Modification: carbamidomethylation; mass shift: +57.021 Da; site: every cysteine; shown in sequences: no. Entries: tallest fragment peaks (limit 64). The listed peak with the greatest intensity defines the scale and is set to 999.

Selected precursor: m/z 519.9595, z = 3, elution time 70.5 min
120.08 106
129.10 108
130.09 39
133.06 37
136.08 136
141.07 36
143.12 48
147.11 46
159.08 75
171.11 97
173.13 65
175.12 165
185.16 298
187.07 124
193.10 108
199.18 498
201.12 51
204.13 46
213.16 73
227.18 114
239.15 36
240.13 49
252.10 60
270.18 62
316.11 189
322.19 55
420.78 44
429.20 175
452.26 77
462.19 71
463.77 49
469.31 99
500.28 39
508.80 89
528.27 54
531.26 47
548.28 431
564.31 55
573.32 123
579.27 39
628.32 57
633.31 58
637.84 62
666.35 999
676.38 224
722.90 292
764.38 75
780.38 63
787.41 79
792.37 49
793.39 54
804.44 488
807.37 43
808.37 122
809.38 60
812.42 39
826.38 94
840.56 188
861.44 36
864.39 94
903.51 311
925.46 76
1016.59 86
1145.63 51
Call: LLGEELVQKPFER (confidence 0.99)
Backbone bonds with an ion: 10 of 12 | Order taken from the database: P10-E12
Peak labels: y11++ = 666.35 | a2 = 199.18 | y6 = 804.44 | y4 = 548.28 | y7 = 903.51 | internal LV-CO = 185.16 | y12++ = 722.90 | y5 = 676.38 | internal GEE = 316.11 | internal LGEE = 429.20 | y1 = 175.12 | internal GE = 187.07 | y9++ = 573.32 | b2 = 227.18 | F immonium = 120.08 | internal LG = 171.11 | y8++ = 508.80 | y8 = 1016.59 | y6-NH3 = 787.41 | y7++ = 452.26 | internal GE-CO = 159.08 | internal LV = 213.16 | y10++ = 637.84 | y9-H2O++ = 564.31 | y9 = 1145.63 | internal LG-CO = 143.12 | y4-NH3 = 531.26

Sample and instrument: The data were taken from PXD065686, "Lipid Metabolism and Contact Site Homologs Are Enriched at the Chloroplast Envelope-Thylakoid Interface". The biological source of the sample is Lathyrus oleraceus. Recorded for this sample: material: chloroplast membrane fraction; extract: sucrose gradient membrane fraction, in-gel tryptic digest. Protein cleavage by trypsin. Measurements were performed with Orbitrap Eclipse as the instrument.